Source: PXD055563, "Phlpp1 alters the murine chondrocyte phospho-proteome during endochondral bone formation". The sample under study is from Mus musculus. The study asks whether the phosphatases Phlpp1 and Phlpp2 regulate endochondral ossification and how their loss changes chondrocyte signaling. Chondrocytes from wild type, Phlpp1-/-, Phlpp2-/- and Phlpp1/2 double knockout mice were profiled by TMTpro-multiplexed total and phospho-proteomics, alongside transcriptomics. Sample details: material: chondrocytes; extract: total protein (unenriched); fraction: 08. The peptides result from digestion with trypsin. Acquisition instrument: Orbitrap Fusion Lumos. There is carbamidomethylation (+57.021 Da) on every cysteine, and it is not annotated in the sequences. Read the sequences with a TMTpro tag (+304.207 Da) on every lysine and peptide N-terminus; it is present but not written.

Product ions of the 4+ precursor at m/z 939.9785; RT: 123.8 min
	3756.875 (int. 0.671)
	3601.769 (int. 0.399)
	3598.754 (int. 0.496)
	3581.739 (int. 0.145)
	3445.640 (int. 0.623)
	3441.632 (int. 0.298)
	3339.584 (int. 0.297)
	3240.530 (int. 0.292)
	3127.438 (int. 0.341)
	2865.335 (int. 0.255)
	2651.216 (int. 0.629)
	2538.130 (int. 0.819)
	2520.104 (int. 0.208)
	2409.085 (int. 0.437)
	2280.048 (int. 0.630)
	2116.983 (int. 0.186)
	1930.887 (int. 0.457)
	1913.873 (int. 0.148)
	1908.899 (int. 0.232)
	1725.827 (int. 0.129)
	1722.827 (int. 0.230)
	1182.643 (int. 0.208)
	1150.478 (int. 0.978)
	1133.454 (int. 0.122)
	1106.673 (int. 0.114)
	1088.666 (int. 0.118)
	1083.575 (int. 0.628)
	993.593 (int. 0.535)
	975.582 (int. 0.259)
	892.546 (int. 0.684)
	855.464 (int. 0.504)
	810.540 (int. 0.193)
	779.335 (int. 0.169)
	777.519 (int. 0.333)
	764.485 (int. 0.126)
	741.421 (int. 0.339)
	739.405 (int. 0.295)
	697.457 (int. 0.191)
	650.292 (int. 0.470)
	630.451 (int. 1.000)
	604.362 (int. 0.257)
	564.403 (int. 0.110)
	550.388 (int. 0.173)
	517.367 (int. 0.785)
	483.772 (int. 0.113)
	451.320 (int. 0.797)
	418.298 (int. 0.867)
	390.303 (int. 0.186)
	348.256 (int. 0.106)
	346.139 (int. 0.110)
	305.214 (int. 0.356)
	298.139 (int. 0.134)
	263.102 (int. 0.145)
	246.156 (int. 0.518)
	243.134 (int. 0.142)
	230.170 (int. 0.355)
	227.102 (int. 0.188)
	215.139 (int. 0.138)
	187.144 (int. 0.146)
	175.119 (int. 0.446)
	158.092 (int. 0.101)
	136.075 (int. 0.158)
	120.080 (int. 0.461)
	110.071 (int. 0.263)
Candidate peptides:
1. IVLFDTLLEEYSVPNKDNQEESGMEAR + a sodium ion in place of a proton (+21.982 Da) (site open) [highly likely]
Measured neutral mass: 3755.885 Da
Peak annotations:
630.451 b3
1150.478 y10
418.298 b1
2538.130 y19
517.367 b2
892.546 b5
3756.875 prec
2280.048 y17
2651.216 y20
993.593 b6
246.156 y2
650.292 y6
120.080 imm(F)
1930.887 y14
175.119 y1
2409.085 y18
305.214 intact tag
3127.438 y24
777.519 b4
3339.584 y26
3240.530 y25
975.582 b6-H2O
2865.335 y22
2520.104 y19-H2O
2116.983 y16
390.303 a1
779.335 y7
136.075 imm(Y)
1913.873 y14-NH3
187.144 internal TL-CO
263.102 internal FD
243.134 internal LE
215.139 internal TL
1133.454 y10-NH3
1088.666 b7-H2O
1106.673 b7
158.092 y1-NH3